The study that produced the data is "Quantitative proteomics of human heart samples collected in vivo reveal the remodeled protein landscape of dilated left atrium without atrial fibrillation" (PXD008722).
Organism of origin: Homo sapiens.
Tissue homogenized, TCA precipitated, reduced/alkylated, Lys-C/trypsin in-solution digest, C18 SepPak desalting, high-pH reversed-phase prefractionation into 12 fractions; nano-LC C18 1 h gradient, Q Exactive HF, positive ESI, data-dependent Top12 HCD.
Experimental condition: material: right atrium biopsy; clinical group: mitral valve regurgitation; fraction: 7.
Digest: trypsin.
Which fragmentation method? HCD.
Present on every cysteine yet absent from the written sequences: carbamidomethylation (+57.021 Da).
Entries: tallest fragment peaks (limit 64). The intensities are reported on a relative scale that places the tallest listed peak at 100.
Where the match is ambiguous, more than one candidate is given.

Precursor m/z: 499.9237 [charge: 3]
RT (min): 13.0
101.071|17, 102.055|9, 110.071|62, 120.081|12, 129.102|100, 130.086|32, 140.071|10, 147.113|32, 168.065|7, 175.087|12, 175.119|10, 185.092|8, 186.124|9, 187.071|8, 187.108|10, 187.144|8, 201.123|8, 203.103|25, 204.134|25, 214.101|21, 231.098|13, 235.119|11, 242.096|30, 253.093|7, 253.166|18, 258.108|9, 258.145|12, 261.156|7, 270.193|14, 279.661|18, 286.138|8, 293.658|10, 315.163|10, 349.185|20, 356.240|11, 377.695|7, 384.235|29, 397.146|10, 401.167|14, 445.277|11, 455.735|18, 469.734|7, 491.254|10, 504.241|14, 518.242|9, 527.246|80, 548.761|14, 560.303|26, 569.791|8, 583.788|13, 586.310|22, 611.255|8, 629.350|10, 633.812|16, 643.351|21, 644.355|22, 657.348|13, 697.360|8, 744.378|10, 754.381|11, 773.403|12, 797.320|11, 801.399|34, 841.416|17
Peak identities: immonium Q at 101.071, immonium H at 110.071, y1-H2O at 129.102, y1-NH3 at 130.086, y1 at 147.113, y2-H2O at 186.124, y2-NH3 at 187.108, y2 at 204.134, internal-HD at 253.093, b2-NH3 at 253.166, b2 at 270.193, b4^2 at 293.658, y3-NH3 at 315.163, y6^2 at 349.185, a3 at 356.240, y7^2 at 377.695, b3 at 384.235, internal-SGHD at 397.146, y4 at 445.277, b8^2 at 469.734, b9-H2O^2 at 518.242, b9^2 at 527.246, y10-H2O^2 at 548.761, y5 at 560.303, b10^2 at 583.788, b4 at 586.310, a5 at 629.350, b5 at 657.348, y6 at 697.360, b6 at 744.378, y7 at 754.381, a7 at 773.403, b7 at 801.399, y8 at 841.416
Sequence: LRNW[Oxidation]ASGHDLQGK
Confidence in the match: 0.90
Modifications: oxidation on W4
Elemental formula: C64H100N22O20
Error: +0.6 ppm
Explained intensity: 65%
Cleavages seen: 11 of 12
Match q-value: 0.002
Source protein: NADH dehydrogenase [ubiquinone] 1 alpha subcomplex subunit 7 (NDUFA7, O95182)
Taxon: Homo sapiens